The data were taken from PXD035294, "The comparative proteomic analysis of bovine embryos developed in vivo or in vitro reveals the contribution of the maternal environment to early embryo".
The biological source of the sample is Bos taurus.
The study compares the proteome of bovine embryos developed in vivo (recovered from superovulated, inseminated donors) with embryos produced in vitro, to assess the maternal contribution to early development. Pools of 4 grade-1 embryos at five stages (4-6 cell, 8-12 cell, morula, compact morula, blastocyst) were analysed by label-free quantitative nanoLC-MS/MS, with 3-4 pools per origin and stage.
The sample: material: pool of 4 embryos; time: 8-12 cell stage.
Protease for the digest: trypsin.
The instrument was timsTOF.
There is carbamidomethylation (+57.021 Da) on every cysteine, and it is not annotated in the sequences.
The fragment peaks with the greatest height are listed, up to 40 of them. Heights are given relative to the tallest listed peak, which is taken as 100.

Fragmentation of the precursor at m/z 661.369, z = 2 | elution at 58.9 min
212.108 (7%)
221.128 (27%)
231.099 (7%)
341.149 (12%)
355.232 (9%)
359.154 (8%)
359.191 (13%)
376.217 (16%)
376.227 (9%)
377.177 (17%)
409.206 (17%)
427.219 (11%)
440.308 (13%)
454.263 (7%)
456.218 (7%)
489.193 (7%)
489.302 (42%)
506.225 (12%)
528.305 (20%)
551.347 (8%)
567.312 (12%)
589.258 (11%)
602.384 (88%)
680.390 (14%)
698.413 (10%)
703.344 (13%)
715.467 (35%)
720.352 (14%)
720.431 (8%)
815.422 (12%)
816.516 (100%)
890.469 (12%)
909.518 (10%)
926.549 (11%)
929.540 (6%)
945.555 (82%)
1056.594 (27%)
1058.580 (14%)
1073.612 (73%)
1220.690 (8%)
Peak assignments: 221.128 a2, 355.232 int. LLQ, 359.154 int. QET, 359.191 y3-NH3, 376.217 y3, 377.177 b3, 489.193 b4-NH3, 489.302 y4, 506.225 b4, 528.305 y9-H2O++, 589.258 b5-H2O, 602.384 y5, 715.467 y6, 720.352 b6, 815.422 b7-H2O, 816.516 y7, 945.555 y8, 1056.594 y9-NH3, 1073.612 y9, 1220.690 y10
Plausible peptides:
- TFQETLLLQTK (99%)
Modified residues: none | Theoretical neutral mass: 1320.7289 Da | Intensity explained: 75% | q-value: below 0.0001 | Source protein: Oocyte-secreted protein 1 (OOSP1, Q2Q0J1) | Position in protein: 87-97 | Organism: Bos taurus | Neutral mass: 1320.723 Da | Order taken from the database: Q9-K11